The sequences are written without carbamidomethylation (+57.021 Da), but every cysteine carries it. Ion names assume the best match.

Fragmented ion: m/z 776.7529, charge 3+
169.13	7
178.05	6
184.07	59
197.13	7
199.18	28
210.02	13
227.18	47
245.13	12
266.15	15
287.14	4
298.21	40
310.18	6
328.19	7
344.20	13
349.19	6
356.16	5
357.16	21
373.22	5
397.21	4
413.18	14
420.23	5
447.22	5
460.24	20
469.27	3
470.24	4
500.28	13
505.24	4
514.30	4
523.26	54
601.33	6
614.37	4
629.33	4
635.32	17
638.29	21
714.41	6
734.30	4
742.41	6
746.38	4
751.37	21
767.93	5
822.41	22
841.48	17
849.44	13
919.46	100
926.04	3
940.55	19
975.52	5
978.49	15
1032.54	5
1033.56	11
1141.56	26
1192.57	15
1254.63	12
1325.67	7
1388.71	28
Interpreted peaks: y_5 523.26, y_6 +D 638.29, y_7 +L 751.37, y_8 +A 822.41, y_9 +P 919.46, y_9^2 460.24, y_10 +L 1032.54, y_11 +C 1192.57, y_13 +PV 1388.71, b_3 +EVV 328.19, b_7 742.41, b_8 +V 841.48, b_9 +V 940.55, b_3-H2O 310.18, a_7 714.41, int. VP-CO 169.13, int. VP 197.13, int. PF 245.13, int. PFV 344.20, int. PVC 357.16, int. PVCL 470.24
Possible identities:
  EVVLGPFVVPVCLPALDGSFGR (0.99)
Modifications: only the fixed ones
Molecular formula: C108H170N26O29S
Share of listed intensity explained: 50%
Neutral mass: 2327.237 Da
Likely interfering peptide: LLALYETISQAMKA, charge 2, m/z 776.43; its peaks: b_2 227.18, b_3 298.21, y_3 349.19, y_4 420.23, y_6 635.32, y_8 849.44, y_9 978.49, y_10 1141.56, y_11 1254.63, y_12 1325.67

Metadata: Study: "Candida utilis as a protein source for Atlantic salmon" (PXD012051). Sample origin: Salmo salar. Conditions of this sample: material: blood plasma. The peptides result from digestion with trypsin. The mass spectrometer used for acquisition was Q Exactive.